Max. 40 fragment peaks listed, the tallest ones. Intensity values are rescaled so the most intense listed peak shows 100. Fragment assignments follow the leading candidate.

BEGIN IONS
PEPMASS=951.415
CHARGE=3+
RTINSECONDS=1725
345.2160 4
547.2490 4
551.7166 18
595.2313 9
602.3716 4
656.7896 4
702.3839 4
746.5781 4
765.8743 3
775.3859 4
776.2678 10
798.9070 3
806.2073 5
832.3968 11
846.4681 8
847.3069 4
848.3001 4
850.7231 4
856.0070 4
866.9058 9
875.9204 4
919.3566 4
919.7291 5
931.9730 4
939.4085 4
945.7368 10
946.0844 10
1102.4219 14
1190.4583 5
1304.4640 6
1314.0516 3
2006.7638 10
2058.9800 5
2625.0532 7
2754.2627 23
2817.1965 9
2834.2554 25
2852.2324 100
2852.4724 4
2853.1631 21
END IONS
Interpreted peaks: y3+ (345.2160) | y10++ (551.7166) | y11++ (595.2313) | b16-H2O++ (765.8743) | y6+ (776.2678) | b17++ (832.3968) | b8+ (846.4681) | y7+ (847.3069) | b18-H2O++ (866.9058) | b18++ (875.9204) | precursor-NH3+++ (945.7368) | y10+ (1102.4219) | y12+ (1304.4640) | y20+ (2006.7638) | b22-H2O+ (2058.9800) | y26+ (2625.0532) | precursor+ (2852.2324)
Peptide: KVPYLASSPSTSDGGTDSPGTAS[Phospho]PS[Phospho]PTK (fairly confident)
Chemical formula: C114H184N30O51P2 | Intensity explained: 59% | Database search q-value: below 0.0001 | From protein: BTB/POZ domain-containing protein KCTD3 (KCTD3, Q9Y597) | Species: Homo sapiens | Neutral mass: 2851.223 Da

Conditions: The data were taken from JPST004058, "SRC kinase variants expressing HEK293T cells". The origin of the sample is Homo sapiens. Recorded for this sample: strain: HEK293T; material: cell lysate; extract: TiO2 phosphopeptide enrichment. The sample was digested using trypsin.